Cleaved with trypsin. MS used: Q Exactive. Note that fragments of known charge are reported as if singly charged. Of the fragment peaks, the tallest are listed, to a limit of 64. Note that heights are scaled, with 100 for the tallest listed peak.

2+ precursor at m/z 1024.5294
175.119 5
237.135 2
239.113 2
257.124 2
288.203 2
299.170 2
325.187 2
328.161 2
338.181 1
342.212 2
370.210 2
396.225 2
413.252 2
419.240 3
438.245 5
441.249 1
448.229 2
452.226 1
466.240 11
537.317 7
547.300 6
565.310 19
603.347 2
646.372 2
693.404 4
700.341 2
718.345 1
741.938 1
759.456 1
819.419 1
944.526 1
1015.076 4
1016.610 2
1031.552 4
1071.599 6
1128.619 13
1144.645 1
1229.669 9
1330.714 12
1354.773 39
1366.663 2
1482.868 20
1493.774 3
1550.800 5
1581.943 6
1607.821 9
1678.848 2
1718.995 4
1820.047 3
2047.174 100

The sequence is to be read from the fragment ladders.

Precursor m/z 1024.5294 at 2+ works out to 2047.044 Da neutral mass.

Start at 19.018 (water plus a proton) and follow the y series from the C-terminus:
y1 175.119: +156.101 = R
y2 288.203: +113.084 = L/I
y3 419.240: +131.037 = M
y4 547.300: +128.060 = Q
y5 646.372: +99.072 = V
y6 759.456: +113.084 = L/I
y(n) 1071.599: +312.143 = a gap, left open
y(n) 1128.619: +57.020 = G
y(n) 1229.669: +101.050 = T
y(n) 1330.714: +101.045 = T
y(n) 1493.774: +163.060 = Y
y(n) 1550.800: +57.026 = G
y(n) 1607.821: +57.021 = G
y(n) 1678.848: +71.027 = A
Mass difference, last y ion to MH+: 369.20 = a gap, left open

In the b series, reading runs from the N-terminus and begins at a proton (1.007):
b(n) 299.170: +298.163 = a gap, left open
b(n) 370.210: +71.040 = A
b(n) 441.249: +71.039 = A
b(n) 718.345: +277.096 = a gap (could be N + Y, in either order)

Putting the steps together: [298.163]AAGGYTTG[312.143]LVQMLR. This is not a full sequence. I and L are not distinguished.

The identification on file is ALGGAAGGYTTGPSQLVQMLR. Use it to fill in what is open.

298.163 = ALGG (calculated 298.164)
312.143 = PSQ (calculated 312.143)
Peptide mass: 2047.052 Da (calculated).

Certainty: 0.99
Fragment annotation: y10 1128.619 | y12 1330.714 | y15 1607.821 | y11 1229.669 | y4 547.300 | y9 1071.599 | y14 1550.800 | y1 175.119 | y3 419.240 | y13 1493.774 | int GGAA 257.124 | y16 1678.848 | a5 342.212 | y5 646.372 | b5 370.210 | y2 288.203 | b9-H2O 700.341 | b4 299.170 | a6 413.252 | y6 759.456 | b6 441.249 | b9 718.345